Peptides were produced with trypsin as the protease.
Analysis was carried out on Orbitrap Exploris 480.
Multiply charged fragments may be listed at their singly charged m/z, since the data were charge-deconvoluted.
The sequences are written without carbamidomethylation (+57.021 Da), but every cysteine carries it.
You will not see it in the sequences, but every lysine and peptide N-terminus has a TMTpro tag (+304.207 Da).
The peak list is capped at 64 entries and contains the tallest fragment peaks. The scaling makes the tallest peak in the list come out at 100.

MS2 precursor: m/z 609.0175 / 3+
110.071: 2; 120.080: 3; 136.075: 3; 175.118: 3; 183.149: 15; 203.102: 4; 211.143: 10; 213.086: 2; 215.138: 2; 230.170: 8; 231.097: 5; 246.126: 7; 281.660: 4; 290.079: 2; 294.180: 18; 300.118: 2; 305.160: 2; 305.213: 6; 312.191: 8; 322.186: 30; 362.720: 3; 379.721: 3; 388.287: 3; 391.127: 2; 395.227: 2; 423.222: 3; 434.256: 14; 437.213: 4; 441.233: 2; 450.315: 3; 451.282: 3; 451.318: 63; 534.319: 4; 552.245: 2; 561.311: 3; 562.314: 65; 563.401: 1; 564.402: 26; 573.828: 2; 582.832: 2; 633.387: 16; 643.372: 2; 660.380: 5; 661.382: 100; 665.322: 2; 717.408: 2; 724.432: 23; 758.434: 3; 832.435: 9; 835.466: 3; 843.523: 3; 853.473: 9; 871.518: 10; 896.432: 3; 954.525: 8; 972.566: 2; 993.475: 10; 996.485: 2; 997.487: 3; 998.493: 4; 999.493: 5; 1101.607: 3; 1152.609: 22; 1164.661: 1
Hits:
* EQVPLTECLK - confident
Elemental formula: C68[13C]14H139N15[15N]4O24S; Calculated mass: 1824.0312 Da; Precursor mass error: -0.3 ppm; Share of listed intensity explained: 73%; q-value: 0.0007
Peak assignments: int(PL-CO) 183.149, int(TE-CO) 203.102, int(PL) 211.143, int(TE-H2O) 213.086, int(LT) 215.138, int(TE) 231.097, int(EC) 290.079, int(PLT-H2O) 294.180, cleaved tag 305.213, int(PLT) 312.191, y3++ 362.720, int(TEC) 391.127, b1 434.256, int(PLTE) 441.233, y1 451.318, b2 562.314, y2 564.402, y7-H2O++ 573.828, y7++ 582.832, a3 633.387, b3-H2O 643.372, b3 661.382, y3 724.432, b4 758.434, y4-H2O 835.466, a5 843.523, y4 853.473, b5 871.518, y5 954.525, b6 972.566, b7 1101.607, y7 1164.661